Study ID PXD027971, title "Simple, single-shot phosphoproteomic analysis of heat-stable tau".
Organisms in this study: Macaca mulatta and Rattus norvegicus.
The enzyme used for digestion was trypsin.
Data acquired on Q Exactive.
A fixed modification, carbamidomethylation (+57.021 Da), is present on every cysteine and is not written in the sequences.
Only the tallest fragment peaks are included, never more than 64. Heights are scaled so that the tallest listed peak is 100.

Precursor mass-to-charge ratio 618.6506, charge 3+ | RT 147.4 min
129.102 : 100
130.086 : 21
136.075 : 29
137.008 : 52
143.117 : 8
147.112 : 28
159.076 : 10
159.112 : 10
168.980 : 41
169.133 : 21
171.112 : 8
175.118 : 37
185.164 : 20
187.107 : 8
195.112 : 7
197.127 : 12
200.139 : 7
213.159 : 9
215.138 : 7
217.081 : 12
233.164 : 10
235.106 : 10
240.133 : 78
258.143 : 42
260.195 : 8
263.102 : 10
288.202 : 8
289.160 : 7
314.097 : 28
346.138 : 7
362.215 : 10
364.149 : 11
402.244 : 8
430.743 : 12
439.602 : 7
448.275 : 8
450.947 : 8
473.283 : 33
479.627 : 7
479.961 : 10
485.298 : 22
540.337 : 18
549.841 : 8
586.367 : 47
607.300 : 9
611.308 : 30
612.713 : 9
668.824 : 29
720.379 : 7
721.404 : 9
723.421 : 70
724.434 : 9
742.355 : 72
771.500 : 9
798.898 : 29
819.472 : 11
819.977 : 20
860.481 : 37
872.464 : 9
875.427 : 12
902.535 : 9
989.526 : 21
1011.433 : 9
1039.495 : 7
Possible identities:
  ASVLFDTMQ(deam)HHLALNR | 0.99
PTMs: deamidation on Q9 | Formula: C81H128N24O24S | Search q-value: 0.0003 | Precursor neutral mass: 1852.930 Da | Residues the ladder does not order: A1-S2, T7-M8
Peak identities: 175.118 = y(1) | 289.160 = y(2) | 402.244 = y(3) | 473.283 = y(4) | 586.367 = y(5) | 723.421 = y(6) | 362.215 = y(6)++ | 860.481 = y(7) | 430.743 = y(7)++ | 989.526 = y(8) | 611.308 = y(10)++ | 668.824 = y(11)++ | 742.355 = y(12)++ | 798.898 = y(13)++ | 159.076 = b(2) | 258.143 = b(3) | 240.133 = b(3)-H2O | 159.112 = int(SV-CO) | 185.164 = int(VL-CO) | 187.107 = int(SV) | 213.159 = int(VL) | 217.081 = int(DT) | 235.106 = int(FD-CO) | 263.102 = int(FD) | 346.138 = int(FDT-H2O) | 364.149 = int(FDT)